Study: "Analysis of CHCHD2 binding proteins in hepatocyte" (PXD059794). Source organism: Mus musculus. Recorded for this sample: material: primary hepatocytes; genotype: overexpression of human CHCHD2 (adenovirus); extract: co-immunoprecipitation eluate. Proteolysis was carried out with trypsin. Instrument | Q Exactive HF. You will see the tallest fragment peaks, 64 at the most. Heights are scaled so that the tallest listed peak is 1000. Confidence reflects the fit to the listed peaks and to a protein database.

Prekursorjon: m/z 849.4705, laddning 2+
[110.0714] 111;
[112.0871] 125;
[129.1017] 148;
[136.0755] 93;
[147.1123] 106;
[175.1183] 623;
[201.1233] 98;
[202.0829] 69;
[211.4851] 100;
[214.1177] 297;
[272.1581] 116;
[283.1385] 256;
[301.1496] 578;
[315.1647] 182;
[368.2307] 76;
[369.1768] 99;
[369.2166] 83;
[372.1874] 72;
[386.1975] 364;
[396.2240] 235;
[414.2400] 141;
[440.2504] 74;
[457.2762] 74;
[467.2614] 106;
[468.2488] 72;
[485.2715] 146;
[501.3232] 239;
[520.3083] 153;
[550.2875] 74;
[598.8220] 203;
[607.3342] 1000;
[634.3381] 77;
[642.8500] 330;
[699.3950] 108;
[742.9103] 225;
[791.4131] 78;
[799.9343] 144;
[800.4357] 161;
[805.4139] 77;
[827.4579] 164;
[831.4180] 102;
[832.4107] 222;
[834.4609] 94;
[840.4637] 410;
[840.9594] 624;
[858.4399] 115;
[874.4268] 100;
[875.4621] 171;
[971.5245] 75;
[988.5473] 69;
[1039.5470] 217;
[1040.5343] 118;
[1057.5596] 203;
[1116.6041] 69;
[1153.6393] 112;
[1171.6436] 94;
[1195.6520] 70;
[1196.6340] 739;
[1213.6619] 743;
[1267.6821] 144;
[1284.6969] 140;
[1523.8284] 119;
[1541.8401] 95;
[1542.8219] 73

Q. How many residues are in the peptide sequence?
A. Its length is 17 residues.

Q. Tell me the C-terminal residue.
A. Residue: arginine (R).

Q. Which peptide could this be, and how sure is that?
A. VNSLAPGAISGTEGLRR, probability 99%

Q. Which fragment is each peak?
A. 607.3342 [y12(2+)], 1213.6619 [y12], 1196.6340 [y12-NH3], 840.9594 [parent-NH3(2+)], 175.1183 [y1], 301.1496 [b3], 840.4637 [parent-H2O(2+)], 642.8500 [y13(2+)], 214.1177 [b2], 283.1385 [b3-H2O], 501.3232 [y4], 396.2240 [b4-H2O], 742.9103 [y15(2+)], 598.8220 [y12-NH3(2+)], 315.1647 [internal-NSL], 875.4621 [y8], 800.4357 [y16(2+) isotope], 485.2715 [b5], 1267.6821 [y13-NH3], 799.9343 [y16(2+)], 1284.6969 [y13], 112.0871 [immonium R-NH3], 272.1581 [internal-SLA], 858.4399 [y8-NH3], 699.3950 [y14(2+)], 467.2614 [b5-H2O], 201.1233 [internal-SL], 791.4131 [y16-NH3(2+)], 634.3381 [y13-NH3(2+)], 971.5245 [y9-NH3], 457.2762 [a5], 468.2488 [b5-NH3], 1195.6520 [y12-H2O], 202.0829 [internal-NS], 1116.6041 [y11], 988.5473 [y9]

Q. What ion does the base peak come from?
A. At m/z 607.3342: y12(2+), corresponding to the last 12 residues (PGAISGTEGLRR), charge 2+.

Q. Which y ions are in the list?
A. y1, y4, y8, y9, y11, y12, y13, y14, y15 and y16.